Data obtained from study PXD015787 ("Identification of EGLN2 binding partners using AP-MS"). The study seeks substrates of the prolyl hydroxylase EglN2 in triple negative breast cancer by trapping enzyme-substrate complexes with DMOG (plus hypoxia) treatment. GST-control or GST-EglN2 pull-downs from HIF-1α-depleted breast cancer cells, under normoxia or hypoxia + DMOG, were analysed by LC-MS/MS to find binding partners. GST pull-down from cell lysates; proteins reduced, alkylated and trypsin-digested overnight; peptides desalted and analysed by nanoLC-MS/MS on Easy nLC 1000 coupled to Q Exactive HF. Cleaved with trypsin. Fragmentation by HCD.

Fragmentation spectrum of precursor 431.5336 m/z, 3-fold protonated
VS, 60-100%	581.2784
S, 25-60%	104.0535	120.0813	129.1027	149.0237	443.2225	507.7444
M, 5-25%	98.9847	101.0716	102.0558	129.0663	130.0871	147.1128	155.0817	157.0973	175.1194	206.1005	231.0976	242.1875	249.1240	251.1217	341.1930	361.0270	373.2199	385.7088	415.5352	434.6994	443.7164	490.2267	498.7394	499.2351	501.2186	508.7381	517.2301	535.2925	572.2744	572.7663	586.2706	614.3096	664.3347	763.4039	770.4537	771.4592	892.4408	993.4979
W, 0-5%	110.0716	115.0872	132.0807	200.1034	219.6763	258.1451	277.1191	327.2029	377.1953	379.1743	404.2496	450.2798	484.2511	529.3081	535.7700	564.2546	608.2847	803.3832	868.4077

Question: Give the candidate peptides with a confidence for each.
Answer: MFEDRLC(+57.02)H(+57.02)K (confidence 90%)

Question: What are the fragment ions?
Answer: 102.0558 [immonium E]; 104.0535 [immonium M]; 110.0716 [immonium H]; 120.0813 [immonium F]; 129.1027 [y1-H2O]; 130.0871 [y1-NH3]; 147.1128 [y1]; 249.1240 [internal-FE-CO]; 251.1217 [a2]; 277.1191 [internal-FE]; 341.1930 [y2]; 377.1953 [y5-NH3²⁺]; 385.7088 [y5²⁺]; 443.2225 [y6²⁺]; 498.7394 [y7-H2O²⁺]; 499.2351 [y7-NH3²⁺]; 507.7444 [y7²⁺]; 572.2744 [y8-H2O²⁺]; 572.7663 [y8-NH3²⁺]; 581.2784 [y8²⁺]; 614.3096 [y4]; 868.4077 [y6-NH3]